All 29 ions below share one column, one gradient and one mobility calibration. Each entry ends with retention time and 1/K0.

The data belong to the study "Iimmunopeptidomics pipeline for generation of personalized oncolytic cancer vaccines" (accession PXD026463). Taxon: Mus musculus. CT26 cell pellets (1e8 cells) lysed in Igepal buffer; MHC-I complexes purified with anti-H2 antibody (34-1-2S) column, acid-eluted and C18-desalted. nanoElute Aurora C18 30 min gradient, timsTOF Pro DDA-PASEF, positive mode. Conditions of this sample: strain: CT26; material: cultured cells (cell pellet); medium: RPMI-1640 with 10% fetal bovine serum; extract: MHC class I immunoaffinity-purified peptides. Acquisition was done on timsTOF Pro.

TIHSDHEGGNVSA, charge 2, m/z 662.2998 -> 1/K0 0.946, RT 3.3 min
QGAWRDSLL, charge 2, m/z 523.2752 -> 1/K0 0.858, RT 19.8 min
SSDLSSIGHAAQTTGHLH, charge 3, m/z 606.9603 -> 1/K0 0.915, RT 16.1 min
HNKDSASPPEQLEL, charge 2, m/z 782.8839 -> 1/K0 1.055, RT 16.5 min
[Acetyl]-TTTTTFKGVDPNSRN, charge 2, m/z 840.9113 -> 1/K0 1.115, RT 15.4 min
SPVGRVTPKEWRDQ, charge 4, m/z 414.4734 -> 1/K0 0.784, RT 11.9 min
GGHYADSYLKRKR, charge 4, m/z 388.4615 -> 1/K0 0.724, RT 9.8 min
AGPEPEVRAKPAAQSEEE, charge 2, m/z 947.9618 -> 1/K0 1.173, RT 11.4 min
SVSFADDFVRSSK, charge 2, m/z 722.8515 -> 1/K0 1.046, RT 17.9 min
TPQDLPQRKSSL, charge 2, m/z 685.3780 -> 1/K0 1.015, RT 11.0 min
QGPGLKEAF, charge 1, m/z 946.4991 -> 1/K0 0.859, RT 15.2 min
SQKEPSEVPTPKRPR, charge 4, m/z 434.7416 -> 1/K0 0.829, RT 9.1 min
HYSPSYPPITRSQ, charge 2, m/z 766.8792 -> 1/K0 1.052, RT 13.3 min
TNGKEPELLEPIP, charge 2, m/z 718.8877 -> 1/K0 0.987, RT 21.8 min
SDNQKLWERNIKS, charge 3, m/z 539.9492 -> 1/K0 0.828, RT 11.7 min
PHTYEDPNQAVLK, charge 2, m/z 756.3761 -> 1/K0 1.048, RT 17.5 min
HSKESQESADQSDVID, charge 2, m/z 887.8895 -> 1/K0 1.115, RT 10.1 min
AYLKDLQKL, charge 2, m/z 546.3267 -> 1/K0 0.925, RT 16.9 min
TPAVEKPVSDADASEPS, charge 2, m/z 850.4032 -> 1/K0 1.099, RT 13.5 min
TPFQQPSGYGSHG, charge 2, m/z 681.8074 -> 1/K0 0.978, RT 13.4 min
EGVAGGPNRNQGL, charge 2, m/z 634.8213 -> 1/K0 0.944, RT 11.5 min
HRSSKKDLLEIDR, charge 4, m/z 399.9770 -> 1/K0 0.786, RT 9.3 min
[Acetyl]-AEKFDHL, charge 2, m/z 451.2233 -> 1/K0 0.818, RT 16.7 min
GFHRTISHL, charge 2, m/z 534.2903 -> 1/K0 0.910, RT 9.6 min
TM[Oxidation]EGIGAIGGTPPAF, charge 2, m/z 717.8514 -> 1/K0 1.041, RT 25.2 min
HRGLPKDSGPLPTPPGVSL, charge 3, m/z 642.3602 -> 1/K0 0.887, RT 19.7 min
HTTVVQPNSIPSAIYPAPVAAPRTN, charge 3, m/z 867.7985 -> 1/K0 1.006, RT 21.0 min
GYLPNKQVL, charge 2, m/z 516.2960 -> 1/K0 0.886, RT 16.9 min
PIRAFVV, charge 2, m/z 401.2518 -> 1/K0 0.780, RT 20.3 min